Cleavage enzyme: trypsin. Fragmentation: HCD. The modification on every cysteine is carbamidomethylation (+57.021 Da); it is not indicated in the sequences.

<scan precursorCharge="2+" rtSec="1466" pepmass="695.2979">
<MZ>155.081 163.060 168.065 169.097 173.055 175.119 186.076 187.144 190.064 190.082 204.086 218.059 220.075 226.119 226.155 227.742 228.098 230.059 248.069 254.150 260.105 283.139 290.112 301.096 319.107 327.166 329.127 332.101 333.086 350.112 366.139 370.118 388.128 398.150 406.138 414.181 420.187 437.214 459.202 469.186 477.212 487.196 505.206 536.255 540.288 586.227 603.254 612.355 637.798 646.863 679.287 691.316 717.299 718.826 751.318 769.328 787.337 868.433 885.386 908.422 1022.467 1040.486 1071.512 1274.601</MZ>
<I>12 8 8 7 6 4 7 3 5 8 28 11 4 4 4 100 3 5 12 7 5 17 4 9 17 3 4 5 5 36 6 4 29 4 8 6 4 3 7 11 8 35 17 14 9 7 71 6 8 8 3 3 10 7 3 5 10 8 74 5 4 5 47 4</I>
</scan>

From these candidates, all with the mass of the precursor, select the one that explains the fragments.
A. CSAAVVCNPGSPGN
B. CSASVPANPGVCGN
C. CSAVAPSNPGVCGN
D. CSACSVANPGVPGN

Best fit: B

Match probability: 99%
Labelled peaks:
155.081	PG internal
169.097	PA internal
173.055	y2-NH3
190.064	CG-CO internal
190.082	y2
218.059	CG internal
220.075	a2
230.059	b2-H2O
248.069	b2
254.150	PGV internal
260.105	VC internal
283.139	PAN internal
301.096	b3-H2O
319.107	b3
332.101	y3-H2O
333.086	y3-NH3
350.112	y3
388.128	b4-H2O
406.138	b4
414.181	PGVC internal
437.214	PANPG internal
477.212	a5
487.196	b5-H2O
505.206	b5
586.227	y6-NH3
603.254	y6
717.299	y7
769.328	b8-H2O
787.337	b8
885.386	y9
1022.467	b11-H2O
1040.486	b11